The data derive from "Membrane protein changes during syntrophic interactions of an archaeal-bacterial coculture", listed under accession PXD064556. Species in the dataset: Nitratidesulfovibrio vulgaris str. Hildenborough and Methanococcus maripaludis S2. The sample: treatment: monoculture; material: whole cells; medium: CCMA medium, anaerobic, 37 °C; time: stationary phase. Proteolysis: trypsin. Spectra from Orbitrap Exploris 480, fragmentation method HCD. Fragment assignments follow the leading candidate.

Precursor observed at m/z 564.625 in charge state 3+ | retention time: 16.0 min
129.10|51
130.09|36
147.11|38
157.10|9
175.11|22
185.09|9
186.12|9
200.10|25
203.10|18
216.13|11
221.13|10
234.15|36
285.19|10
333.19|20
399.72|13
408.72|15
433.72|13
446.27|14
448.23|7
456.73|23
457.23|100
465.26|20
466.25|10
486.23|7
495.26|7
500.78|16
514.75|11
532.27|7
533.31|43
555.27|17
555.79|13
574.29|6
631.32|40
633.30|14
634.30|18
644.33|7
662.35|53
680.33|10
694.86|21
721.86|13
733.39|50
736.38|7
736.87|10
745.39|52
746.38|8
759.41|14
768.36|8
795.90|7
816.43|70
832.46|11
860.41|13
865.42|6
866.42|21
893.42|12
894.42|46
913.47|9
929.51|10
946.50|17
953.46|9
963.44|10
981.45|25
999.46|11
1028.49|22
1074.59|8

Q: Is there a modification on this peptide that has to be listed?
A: Nope.

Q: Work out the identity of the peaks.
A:
  333.19 y3
  446.27 y4
  533.31 y5
  662.35 y6
  733.39 y7
  832.46 y8
  946.50 y9
  1074.59 y10
  694.86 y13^2
  745.39 y14^2
  795.90 y15^2
  203.10 b2
  746.38 b7
  860.41 b8
  644.33 y6-H2O
  736.38 y14-H2O^2
  736.87 y14-NH3^2
  185.09 b2-H2O
  175.11 a2

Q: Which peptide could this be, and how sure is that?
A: TTTGQEKNVAESLASR, 99%

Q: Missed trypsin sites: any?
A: Yes; the enzyme missed 1, after K7.

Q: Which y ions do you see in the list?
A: y3, y4, y5, y6, y7, y8, y9, y10, y13, y14 and y15.

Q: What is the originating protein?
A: Transcription elongation factor Spt5 (spt5, Q6LXB8, Methanococcus maripaludis), residues 7 to 22.